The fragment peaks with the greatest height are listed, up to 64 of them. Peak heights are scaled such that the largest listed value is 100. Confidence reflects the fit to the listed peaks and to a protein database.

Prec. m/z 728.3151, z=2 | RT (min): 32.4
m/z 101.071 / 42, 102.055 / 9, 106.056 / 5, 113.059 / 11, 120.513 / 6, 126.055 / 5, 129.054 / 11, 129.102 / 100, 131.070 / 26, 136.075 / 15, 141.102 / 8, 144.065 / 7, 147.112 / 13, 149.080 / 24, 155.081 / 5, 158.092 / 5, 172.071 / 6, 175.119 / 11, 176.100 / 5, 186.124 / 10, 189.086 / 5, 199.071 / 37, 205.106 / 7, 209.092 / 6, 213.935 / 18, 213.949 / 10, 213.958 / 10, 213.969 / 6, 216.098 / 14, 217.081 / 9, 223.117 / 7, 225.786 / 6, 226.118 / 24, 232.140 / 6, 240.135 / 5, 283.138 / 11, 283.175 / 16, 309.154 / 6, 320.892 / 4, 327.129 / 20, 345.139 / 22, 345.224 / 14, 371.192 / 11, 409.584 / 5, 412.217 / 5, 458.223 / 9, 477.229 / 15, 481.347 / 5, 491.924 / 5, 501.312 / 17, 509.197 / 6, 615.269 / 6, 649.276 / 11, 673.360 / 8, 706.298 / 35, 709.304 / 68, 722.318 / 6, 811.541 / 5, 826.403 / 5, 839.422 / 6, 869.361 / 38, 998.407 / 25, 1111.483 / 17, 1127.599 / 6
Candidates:
1. DTQLEYGGDSQDK: 99%
Modified residues: none; Molecular formula: C59H90N16O27; Monoisotopic mass: 1454.6161 Da; Mass error: -0.3 ppm; Intensity explained: 48%; Bonds covered: 8 of 12; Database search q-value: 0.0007; Protein: Centrosomal protein of 152 kDa (Cep152, A2AUM9)
Peak identities: [(129.102, "y1-H2O"), (101.071, "imm. Q"), (869.361, "y8"), (199.071, "b2-H2O"), (706.298, "y7"), (998.407, "y9"), (345.139, "b3"), (327.129, "b3-H2O"), (1111.483, "y10"), (477.229, "y4"), (136.075, "imm. Y"), (147.112, "y1"), (649.276, "y6"), (371.192, "int(QLE)"), (217.081, "b2"), (458.223, "b4"), (102.055, "imm. E"), (189.086, "a2")]

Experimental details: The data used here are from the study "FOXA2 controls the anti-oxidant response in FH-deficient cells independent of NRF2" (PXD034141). This sample is of Mus musculus origin. Recorded for this sample: strain: Fh1fl/fl cell line; material: cells; genotype: wild type (Fh1 floxed); time: 48 hours culture; extract: RIME immunoprecipitation, on-bead tryptic digest. Peptides were generated by digestion with trypsin. The measurements used Q Exactive HF as the mass spectrometer and HCD for fragmentation.